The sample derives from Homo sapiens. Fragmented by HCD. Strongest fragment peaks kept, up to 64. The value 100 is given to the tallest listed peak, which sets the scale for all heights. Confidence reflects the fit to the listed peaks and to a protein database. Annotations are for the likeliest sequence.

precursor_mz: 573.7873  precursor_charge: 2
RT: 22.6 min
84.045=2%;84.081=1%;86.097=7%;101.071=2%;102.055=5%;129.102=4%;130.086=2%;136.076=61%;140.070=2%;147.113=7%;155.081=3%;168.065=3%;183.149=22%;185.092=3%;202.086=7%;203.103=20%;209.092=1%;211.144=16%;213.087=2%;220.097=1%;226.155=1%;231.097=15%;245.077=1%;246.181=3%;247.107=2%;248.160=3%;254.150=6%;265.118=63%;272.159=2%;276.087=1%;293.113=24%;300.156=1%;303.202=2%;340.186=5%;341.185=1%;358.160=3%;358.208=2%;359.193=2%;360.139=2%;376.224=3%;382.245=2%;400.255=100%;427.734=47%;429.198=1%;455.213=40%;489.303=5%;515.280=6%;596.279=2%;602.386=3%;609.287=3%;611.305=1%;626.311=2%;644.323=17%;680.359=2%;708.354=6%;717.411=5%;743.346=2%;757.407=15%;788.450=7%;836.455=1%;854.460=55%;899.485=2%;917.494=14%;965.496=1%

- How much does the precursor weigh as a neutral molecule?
  Applying (m/z − 1.00728) × 2 yields 1145.560 Da.

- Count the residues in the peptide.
  The peptide has 10 residues.

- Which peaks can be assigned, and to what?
  84.045 = imm E-H2O, 84.081 = imm K-NH3, 86.097 = imm L/I, 102.055 = imm E, 129.102 = y1-H2O, 130.086 = y1-NH3, 136.076 = imm Y, 147.113 = y1, 155.081 = PG internal, 183.149 = PL-CO internal, 185.092 = DP-CO internal, 211.144 = PL internal, 213.087 = DP internal, 245.077 = ED internal, 246.181 = y2, 254.150 = PGV internal, 265.118 = a2, 293.113 = b2, 303.202 = y3, 340.186 = EPL internal, 358.160 = LED internal, 382.245 = y4-H2O, 400.255 = y4, 427.734 = y8 2+, 455.213 = PLED internal, 515.280 = y5, 609.287 = PLEDPG internal, 626.311 = y6-H2O, 644.323 = y6, 757.407 = y7, 836.455 = y8-H2O, 854.460 = y8, 965.496 = y9-H2O

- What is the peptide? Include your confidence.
  YEPLEDPGVK
Confidence in the match: firm

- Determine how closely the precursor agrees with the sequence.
  Using the theoretical m/z of 573.7875, one obtains an error of -0.4 ppm.

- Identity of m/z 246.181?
  That peak, m/z 246.181, is y2: the last 2 residues (VK), charge 1+.

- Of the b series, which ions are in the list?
  b2.

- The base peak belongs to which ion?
  The peak at m/z 400.255 is assigned to y4, which represents the last 4 residues (PGVK), charge 1+.